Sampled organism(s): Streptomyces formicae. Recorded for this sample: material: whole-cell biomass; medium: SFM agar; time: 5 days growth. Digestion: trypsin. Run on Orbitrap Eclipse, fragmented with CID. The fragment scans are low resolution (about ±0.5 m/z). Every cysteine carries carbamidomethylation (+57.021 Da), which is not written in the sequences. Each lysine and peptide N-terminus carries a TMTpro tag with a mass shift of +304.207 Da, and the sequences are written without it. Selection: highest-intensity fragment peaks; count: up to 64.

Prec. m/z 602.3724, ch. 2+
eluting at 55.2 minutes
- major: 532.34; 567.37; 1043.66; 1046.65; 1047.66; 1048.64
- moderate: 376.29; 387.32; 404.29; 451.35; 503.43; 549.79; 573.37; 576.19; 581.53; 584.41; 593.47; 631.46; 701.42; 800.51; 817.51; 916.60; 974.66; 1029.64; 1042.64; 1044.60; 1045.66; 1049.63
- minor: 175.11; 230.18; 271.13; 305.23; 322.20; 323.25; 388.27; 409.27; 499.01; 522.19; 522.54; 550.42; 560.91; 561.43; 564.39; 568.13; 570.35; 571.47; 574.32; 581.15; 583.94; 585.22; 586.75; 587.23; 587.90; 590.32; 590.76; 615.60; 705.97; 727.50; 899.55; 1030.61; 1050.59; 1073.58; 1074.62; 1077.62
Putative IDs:
1. VVQGEVIR [confident, 99%]
Mods: only the fixed ones
Theoretical neutral mass: 1202.7308 Da
Error: -0.4 ppm
Matched intensity: 31%
Bonds covered: 6 of 7
Precursor neutral mass: 1202.730 Da
Order not shown by the fragments: G4-E5
Explained peaks:
175.11	y1
271.13	y2-17
376.29	a1
387.32	y3
388.27	y3 13C
404.29	b1
503.43	b2
573.37	y5
574.32	y5 13C
593.47	p-18^2
631.46	b3
701.42	y6
800.51	y7
817.51	b5
899.55	b6-17
916.60	b6
1029.64	b7
1030.61	b7 13C